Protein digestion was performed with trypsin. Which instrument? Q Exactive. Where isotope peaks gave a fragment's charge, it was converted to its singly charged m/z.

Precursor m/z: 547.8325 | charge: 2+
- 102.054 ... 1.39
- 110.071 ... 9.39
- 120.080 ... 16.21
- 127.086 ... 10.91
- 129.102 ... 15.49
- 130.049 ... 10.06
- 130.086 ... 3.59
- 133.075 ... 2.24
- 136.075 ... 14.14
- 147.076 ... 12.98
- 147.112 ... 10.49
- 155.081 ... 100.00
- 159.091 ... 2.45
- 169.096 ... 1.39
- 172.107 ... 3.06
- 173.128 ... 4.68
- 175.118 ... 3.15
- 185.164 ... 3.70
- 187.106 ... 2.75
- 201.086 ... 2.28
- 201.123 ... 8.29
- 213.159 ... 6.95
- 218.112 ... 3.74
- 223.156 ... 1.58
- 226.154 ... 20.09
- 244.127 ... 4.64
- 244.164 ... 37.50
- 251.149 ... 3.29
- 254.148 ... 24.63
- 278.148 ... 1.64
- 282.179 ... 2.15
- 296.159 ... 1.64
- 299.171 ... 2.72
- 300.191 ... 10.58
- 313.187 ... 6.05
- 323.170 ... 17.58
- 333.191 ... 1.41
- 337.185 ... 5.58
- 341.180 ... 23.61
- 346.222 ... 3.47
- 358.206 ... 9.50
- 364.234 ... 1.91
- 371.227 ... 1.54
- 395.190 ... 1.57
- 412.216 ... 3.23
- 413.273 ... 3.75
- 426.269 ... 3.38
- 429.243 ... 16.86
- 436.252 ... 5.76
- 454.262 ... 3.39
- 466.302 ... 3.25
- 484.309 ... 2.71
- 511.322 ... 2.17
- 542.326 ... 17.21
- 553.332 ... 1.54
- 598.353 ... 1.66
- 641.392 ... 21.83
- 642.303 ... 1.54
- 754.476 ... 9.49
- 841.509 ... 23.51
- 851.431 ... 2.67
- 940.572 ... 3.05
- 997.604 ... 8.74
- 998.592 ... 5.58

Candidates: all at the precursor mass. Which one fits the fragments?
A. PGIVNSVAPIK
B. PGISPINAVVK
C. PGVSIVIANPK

C fits best.

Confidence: 0.99
What each peak is: 147.112 is y1; 244.164 is y2; 358.206 is y3; 429.243 is y4; 542.326 is y5; 641.392 is y6; 754.476 is y7; 841.509 is y8; 940.572 is y9; 997.604 is y10; 155.081 is b2; 254.148 is b3; 341.180 is b4; 454.262 is b5; 553.332 is b6; 129.102 is y1-H2O; 130.086 is y1-NH3; 412.216 is y4-NH3; 323.170 is b4-H2O; 436.252 is b5-H2O; 127.086 is a2; 226.154 is a3; 313.187 is a4; 426.269 is a5; 169.096 is int(VS-H2O); 173.128 is int(SI-CO); 185.164 is int(IV-CO); 187.106 is int(VS); 201.123 is int(SI); 213.159 is int(IV); 244.127 is int(GVS); 282.179 is int(VSI-H2O); 299.171 is int(IAN); 300.191 is int(VSI); 413.273 is int(SIVI)